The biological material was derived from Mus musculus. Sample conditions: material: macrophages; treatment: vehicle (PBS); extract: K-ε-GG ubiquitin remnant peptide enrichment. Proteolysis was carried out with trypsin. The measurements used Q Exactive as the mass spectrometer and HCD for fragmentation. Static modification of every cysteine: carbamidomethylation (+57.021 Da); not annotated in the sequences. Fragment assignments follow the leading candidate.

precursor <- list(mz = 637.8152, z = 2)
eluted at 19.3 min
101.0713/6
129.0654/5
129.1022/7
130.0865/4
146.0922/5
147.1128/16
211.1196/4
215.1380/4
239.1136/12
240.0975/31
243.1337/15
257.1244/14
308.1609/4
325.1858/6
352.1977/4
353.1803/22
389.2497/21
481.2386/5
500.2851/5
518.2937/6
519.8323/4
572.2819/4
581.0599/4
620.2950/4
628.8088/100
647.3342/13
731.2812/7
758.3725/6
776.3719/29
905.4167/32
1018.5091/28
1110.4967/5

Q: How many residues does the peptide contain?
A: Peptide length = 9 residues.

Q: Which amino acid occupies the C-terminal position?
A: The residue is lysine (K).

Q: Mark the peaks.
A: 101.0713 = a(1); 129.1022 = y(1)-H2O; 130.0865 = y(1)-NH3; 147.1128 = y(1); 215.1380 = int(LE-CO); 239.1136 = b(2)-H2O; 240.0975 = b(2)-NH3; 243.1337 = int(LE); 257.1244 = b(2); 352.1977 = b(3)-H2O; 353.1803 = b(3)-NH3; 389.2497 = y(2); 481.2386 = b(4)-H2O; 500.2851 = y(3)-H2O; 518.2937 = y(3); 628.8088 = precursor-H2O++; 647.3342 = y(4); 758.3725 = y(5)-H2O; 776.3719 = y(5); 905.4167 = y(6); 1018.5091 = y(7); 1110.4967 = b(8)-H2O

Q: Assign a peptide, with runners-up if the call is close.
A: QQLEEEEK(gg)K, high

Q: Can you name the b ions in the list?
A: b2.

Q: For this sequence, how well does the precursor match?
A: The calculated m/z comes out at 637.8148, for an error of +0.7 ppm.

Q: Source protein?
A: Ceramide kinase (Cerk, Q8K4Q7), residues 359 to 367.